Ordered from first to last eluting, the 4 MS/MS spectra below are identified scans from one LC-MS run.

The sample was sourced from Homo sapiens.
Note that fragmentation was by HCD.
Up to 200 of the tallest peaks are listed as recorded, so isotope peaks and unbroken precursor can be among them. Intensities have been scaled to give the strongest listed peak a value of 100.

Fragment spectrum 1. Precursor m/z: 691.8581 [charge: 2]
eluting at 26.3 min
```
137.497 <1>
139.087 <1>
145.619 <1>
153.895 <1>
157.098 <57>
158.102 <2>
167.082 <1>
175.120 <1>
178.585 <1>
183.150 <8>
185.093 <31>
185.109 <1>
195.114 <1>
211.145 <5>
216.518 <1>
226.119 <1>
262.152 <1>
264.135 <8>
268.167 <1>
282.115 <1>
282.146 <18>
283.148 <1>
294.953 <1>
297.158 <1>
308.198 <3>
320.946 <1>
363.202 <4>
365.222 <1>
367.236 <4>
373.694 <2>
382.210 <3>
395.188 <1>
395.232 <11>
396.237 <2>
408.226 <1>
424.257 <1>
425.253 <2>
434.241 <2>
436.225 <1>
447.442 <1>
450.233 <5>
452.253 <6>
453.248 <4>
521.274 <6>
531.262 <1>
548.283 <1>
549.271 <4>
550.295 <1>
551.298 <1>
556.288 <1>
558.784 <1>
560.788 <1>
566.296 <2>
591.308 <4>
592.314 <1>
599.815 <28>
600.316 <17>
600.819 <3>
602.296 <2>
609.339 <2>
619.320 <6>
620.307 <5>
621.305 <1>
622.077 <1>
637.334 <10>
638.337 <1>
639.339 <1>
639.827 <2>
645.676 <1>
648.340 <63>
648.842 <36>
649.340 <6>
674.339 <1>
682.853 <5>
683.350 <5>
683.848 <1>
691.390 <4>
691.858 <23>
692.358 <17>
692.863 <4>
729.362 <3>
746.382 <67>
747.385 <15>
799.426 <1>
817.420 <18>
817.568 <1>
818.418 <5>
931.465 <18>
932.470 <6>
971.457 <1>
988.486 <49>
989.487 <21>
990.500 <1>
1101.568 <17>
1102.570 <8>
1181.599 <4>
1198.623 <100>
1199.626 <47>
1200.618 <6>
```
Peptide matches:
  SPPLGNAPQASTSR: 0.99
Organism: Homo sapiens
Assigned peaks: 175.120: y1; 262.152: y2; 363.202: y3; 450.233: y4; 521.274: y5; 746.382: y7; 373.694: y7^2; 817.420: y8; 931.465: y9; 988.486: y10; 1101.568: y11; 1198.623: y12; 599.815: y12^2; 648.340: y13^2; 185.093: b2; 282.146: b3; 395.232: b4; 452.253: b5; 566.296: b6; 637.334: b7; 729.362: y7-NH3; 971.457: y10-NH3; 1181.599: y12-NH3; 639.827: y13-NH3^2; 167.082: b2-H2O; 264.135: b3-H2O; 434.241: b5-H2O; 548.283: b6-H2O; 549.271: b6-NH3; 619.320: b7-H2O; 620.307: b7-NH3; 157.098: a2; 367.236: a4; 424.257: a5; 609.339: a7; 682.853: parent-H2O^2; 691.858: parent^2; 183.150: int PL-CO; 195.114: int PP; 211.145: int PL; 226.119: int PQ; 268.167: int PLG; 297.158: int APQ; 308.198: int PPL; 365.222: int PPLG; 382.210: int PLGN; 453.248: int PLGNA; 158.102: a2 M+1; 283.148: b3 M+1; 396.237: b4 M+1; 600.316: y12^2 M+1; 600.819: y12^2 M+2; 621.305: b7-NH3 M+1; 638.337: b7 M+1; 639.339: b7 M+2; 648.842: y13^2 M+1; 649.340: y13^2 M+2; 683.350: parent-H2O^2 M+1; 683.848: parent-H2O^2 M+2; 692.358: parent^2 M+1; 692.863: parent^2 M+2; 747.385: y7 M+1; 818.418: y8 M+1; 932.470: y9 M+1; 989.487: y10 M+1; 1102.570: y11 M+1; 1199.626: y12 M+1

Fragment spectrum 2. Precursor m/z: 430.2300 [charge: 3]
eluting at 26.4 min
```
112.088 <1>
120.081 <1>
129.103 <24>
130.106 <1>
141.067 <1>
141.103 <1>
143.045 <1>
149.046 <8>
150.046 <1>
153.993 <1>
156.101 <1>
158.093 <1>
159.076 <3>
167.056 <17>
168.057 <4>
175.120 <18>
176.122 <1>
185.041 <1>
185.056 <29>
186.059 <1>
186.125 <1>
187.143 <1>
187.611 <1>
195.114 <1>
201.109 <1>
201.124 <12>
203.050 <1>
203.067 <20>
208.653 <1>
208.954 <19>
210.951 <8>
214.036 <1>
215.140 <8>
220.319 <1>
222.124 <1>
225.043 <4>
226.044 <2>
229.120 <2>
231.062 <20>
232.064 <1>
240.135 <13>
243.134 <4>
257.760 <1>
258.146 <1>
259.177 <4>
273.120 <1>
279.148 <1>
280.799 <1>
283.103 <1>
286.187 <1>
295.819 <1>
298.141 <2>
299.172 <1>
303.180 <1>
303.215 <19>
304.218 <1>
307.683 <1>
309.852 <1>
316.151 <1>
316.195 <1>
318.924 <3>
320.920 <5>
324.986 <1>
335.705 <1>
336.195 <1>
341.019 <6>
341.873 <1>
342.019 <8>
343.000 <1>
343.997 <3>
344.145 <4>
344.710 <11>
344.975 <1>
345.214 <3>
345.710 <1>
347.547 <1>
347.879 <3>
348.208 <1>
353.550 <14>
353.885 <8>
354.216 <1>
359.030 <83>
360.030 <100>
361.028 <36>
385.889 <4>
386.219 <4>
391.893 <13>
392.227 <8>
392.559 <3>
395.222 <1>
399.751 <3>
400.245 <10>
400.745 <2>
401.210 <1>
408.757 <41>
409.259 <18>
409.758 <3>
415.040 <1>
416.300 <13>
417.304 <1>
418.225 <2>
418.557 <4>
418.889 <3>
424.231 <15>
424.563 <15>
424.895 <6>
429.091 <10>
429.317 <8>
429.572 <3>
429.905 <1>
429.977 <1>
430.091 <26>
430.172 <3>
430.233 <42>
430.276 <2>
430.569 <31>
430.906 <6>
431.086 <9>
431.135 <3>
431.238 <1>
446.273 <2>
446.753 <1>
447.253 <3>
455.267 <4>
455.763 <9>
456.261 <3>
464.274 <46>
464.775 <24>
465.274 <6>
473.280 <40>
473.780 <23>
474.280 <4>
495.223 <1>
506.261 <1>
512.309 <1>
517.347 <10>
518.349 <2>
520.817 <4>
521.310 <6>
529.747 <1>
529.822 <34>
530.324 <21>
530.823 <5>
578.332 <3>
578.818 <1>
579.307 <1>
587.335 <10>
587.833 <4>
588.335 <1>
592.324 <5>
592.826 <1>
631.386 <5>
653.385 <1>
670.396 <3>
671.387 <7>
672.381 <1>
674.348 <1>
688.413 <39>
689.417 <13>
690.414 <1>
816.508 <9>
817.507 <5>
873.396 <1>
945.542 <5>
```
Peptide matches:
  DDIEKGNTIKR: 0.90
Organism: Homo sapiens
Assigned peaks: 175.120: y1; 303.215: y2; 416.300: y3; 208.653: y3^2; 517.347: y4; 259.177: y4^2; 631.386: y5; 316.195: y5^2; 688.413: y6; 344.710: y6^2; 816.508: y7; 408.757: y7^2; 945.542: y8; 473.280: y8^2; 529.822: y9^2; 353.550: y9^3; 587.335: y10^2; 391.893: y10^3; 231.062: b2; 344.145: b3; 873.396: b8; 158.093: y1-NH3; 286.187: y2-NH3; 307.683: y5-NH3^2; 670.396: y6-H2O; 671.387: y6-NH3; 335.705: y6-H2O^2; 336.195: y6-NH3^2; 399.751: y7-H2O^2; 400.245: y7-NH3^2; 464.274: y8-H2O^2; 520.817: y9-H2O^2; 521.310: y9-NH3^2; 578.332: y10-H2O^2; 578.818: y10-NH3^2; 203.067: a2; 316.151: a3; 424.231: parent-H2O^3; 424.563: parent-NH3^3; 430.233: parent^3; 186.125: int KG; 187.143: int TI-CO; 201.124: int DI-CO; 215.140: int TI; 229.120: int DI; 240.135: int EK-H2O; 243.134: int IE; 258.146: int EK; 273.120: int GNT; 112.088: immonium R-NH3; 176.122: y1 M+1; 232.064: b2 M+1; 304.218: y2 M+1; 345.214: y6^2 M+1; 353.885: y9^3 M+1; 354.216: y9^3 M+2; 392.227: y10^3 M+1; 392.559: y10^3 M+2; 400.745: y7-NH3^2 M+1; 409.259: y7^2 M+1; 409.758: y7^2 M+2; 417.304: y3 M+1; 424.895: parent-NH3^3 M+1; 430.569: parent^3 M+1; 430.906: parent^3 M+2; 431.238: parent^3 M+3; 464.775: y8-H2O^2 M+1; 465.274: y8-H2O^2 M+2; 473.780: y8^2 M+1; 474.280: y8^2 M+2; 518.349: y4 M+1; 530.324: y9^2 M+1; 530.823: y9^2 M+2; 587.833: y10^2 M+1; 588.335: y10^2 M+2; 689.417: y6 M+1; 817.507: y7 M+1

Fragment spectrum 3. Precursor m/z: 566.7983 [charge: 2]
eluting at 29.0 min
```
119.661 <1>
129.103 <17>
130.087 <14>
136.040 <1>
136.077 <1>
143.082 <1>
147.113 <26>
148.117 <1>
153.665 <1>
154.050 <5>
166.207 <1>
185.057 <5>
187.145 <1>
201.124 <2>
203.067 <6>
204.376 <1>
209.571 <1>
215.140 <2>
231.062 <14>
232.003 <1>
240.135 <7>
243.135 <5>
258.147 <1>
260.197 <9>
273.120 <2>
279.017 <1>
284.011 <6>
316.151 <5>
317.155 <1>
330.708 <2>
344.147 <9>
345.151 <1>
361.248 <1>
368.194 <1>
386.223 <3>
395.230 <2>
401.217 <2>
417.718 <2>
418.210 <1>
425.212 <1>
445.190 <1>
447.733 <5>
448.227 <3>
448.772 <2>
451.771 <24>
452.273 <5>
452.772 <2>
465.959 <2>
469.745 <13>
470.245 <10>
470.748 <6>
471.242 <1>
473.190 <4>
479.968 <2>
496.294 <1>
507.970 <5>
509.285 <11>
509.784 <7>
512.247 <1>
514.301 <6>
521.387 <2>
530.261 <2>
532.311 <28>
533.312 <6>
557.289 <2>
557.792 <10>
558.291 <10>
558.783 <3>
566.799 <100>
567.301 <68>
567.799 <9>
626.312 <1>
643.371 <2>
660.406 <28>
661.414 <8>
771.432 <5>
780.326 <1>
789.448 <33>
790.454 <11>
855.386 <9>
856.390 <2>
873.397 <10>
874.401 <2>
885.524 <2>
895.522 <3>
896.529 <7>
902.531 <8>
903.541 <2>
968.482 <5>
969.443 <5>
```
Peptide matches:
  DDIEKGNTIK: 0.99
Organism: Homo sapiens
Assigned peaks: 147.113: y1; 260.197: y2; 361.248: y3; 532.311: y5; 660.406: y6; 330.708: y6^2; 789.448: y7; 395.230: y7^2; 902.531: y8; 451.771: y8^2; 509.285: y9^2; 231.062: b2; 344.147: b3; 473.190: b4; 873.397: b8; 129.103: y1-H2O; 130.087: y1-NH3; 514.301: y5-H2O; 258.147: y5-NH3^2; 771.432: y7-H2O; 386.223: y7-H2O^2; 855.386: b8-H2O; 968.482: b9-H2O; 203.067: a2; 316.151: a3; 557.792: parent-H2O^2; 566.799: parent^2; 187.145: int TI-CO; 215.140: int TI; 243.135: int IE; 273.120: int GNT; 401.217: int KGNT; 148.117: y1 M+1; 317.155: a3 M+1; 345.151: b3 M+1; 452.273: y8^2 M+1; 452.772: y8^2 M+2; 509.784: y9^2 M+1; 533.312: y5 M+1; 558.291: parent-H2O^2 M+1; 567.301: parent^2 M+1; 567.799: parent^2 M+2; 661.414: y6 M+1; 790.454: y7 M+1; 856.390: b8-H2O M+1; 874.401: b8 M+1; 903.541: y8 M+1

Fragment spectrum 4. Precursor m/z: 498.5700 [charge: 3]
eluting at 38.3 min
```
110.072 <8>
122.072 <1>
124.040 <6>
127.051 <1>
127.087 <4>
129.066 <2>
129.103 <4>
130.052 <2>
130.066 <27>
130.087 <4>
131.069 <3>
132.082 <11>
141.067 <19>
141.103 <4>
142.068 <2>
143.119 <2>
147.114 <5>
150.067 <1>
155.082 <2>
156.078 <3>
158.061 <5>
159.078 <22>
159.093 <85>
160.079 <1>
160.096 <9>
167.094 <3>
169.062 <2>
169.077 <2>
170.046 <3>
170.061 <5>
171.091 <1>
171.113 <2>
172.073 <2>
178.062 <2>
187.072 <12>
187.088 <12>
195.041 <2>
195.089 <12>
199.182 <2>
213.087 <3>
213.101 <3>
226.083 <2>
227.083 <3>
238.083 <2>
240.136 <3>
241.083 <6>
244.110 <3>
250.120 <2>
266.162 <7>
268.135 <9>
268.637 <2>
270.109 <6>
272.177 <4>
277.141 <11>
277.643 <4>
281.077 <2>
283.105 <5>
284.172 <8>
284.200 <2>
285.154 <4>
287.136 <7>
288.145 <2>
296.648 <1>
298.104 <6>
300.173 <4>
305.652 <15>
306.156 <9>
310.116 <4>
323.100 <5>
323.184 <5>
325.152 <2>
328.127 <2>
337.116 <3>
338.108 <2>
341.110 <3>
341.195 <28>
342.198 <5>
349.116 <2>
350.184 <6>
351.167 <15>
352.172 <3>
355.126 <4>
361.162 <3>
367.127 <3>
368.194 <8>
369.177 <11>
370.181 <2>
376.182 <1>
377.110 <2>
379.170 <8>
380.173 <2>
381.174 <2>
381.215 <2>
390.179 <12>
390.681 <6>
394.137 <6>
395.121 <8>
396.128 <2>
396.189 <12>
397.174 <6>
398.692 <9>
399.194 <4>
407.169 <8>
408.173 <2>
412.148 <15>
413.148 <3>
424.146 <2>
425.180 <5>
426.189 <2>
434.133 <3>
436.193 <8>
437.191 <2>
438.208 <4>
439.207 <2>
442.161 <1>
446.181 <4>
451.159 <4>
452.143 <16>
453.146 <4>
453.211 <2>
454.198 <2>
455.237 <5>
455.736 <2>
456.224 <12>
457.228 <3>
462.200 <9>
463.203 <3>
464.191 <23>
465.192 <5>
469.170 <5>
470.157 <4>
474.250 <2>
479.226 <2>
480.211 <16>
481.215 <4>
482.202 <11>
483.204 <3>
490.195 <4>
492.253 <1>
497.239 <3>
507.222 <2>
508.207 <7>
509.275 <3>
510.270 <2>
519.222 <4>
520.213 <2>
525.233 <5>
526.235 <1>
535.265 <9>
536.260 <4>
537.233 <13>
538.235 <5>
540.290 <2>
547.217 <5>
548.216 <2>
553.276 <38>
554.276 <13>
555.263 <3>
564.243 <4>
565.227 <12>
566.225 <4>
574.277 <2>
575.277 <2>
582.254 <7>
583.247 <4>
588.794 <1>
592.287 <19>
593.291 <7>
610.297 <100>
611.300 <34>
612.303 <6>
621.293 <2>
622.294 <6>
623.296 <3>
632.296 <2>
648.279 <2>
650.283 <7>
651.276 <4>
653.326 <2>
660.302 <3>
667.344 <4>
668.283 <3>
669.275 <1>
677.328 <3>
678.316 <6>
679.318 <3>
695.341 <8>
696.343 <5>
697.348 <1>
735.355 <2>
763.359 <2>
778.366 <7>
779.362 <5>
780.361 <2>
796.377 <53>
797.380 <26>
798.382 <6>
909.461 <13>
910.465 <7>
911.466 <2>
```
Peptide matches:
  [Acetyl]-EENGLLWGPDGHK: 0.90
Organism: Homo sapiens
Assigned peaks: 147.114: y1; 284.172: y2; 341.195: y3; 456.224: y4; 553.276: y5; 277.141: y5^2; 610.297: y6; 305.652: y6^2; 796.377: y7; 398.692: y7^2; 909.461: y8; 455.237: y8^2; 540.290: y10^2; 129.103: y1-H2O; 130.087: y1-NH3; 266.162: y2-H2O; 323.184: y3-H2O; 438.208: y4-H2O; 535.265: y5-H2O; 268.135: y5-H2O^2; 592.287: y6-H2O; 296.648: y6-H2O^2; 778.366: y7-H2O; 390.179: y7-NH3^2; 588.794: y11-NH3^2; 127.087: int GP-CO; 143.119: int GL-CO; 155.082: int GP; 167.094: int GH-CO; 171.113: int GL; 172.073: int NG; 195.089: int GH; 213.087: int PD; 244.110: int WG; 270.109: int GPD; 272.177: int LW-CO; 284.200: int GLL; 285.154: int NGL; 300.173: int LW; 310.116: int DGH; 407.169: int PDGH; 110.072: immonium H; 159.093: immonium W; 160.096: immonium W M+1; 268.637: y5-H2O^2 M+1; 277.643: y5^2 M+1; 306.156: y6^2 M+1; 342.198: y3 M+1; 390.681: y7-NH3^2 M+1; 399.194: y7^2 M+1; 408.173: int PDGH M+1; 439.207: y4-H2O M+1; 455.736: y8^2 M+1; 457.228: y4 M+1; 554.276: y5 M+1; 593.291: y6-H2O M+1; 611.300: y6 M+1; 612.303: y6 M+2; 797.380: y7 M+1; 798.382: y7 M+2; 910.465: y8 M+1; 911.466: y8 M+2